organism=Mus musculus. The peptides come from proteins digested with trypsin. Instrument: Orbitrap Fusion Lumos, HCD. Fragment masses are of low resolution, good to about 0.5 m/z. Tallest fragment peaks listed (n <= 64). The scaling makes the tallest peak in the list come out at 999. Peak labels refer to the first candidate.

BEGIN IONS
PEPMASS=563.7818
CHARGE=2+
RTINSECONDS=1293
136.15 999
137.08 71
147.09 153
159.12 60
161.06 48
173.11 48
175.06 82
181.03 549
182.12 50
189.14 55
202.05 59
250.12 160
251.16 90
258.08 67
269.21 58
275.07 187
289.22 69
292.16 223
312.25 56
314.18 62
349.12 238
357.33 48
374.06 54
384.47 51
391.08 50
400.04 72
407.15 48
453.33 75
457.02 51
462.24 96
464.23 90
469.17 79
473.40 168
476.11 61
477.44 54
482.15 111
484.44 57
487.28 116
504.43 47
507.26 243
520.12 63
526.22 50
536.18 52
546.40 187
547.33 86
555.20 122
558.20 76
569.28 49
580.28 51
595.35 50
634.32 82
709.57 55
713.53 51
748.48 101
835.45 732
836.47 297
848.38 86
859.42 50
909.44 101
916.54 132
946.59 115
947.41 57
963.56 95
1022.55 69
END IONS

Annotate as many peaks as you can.
y8 at 835.45, y8 iso1 at 836.47, y3 at 349.12, b2 at 292.16, b2-NH3 at 275.07, y9-H2O^2 at 473.40, y2 at 250.12, y1 at 147.09, y7 at 748.48, y4 at 462.24, y9 at 963.56, y6 at 634.32, b4-NH3 at 476.11, b8-H2O at 859.42

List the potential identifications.
* YQSNATLVCK (99%)

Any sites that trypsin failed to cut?
None were missed.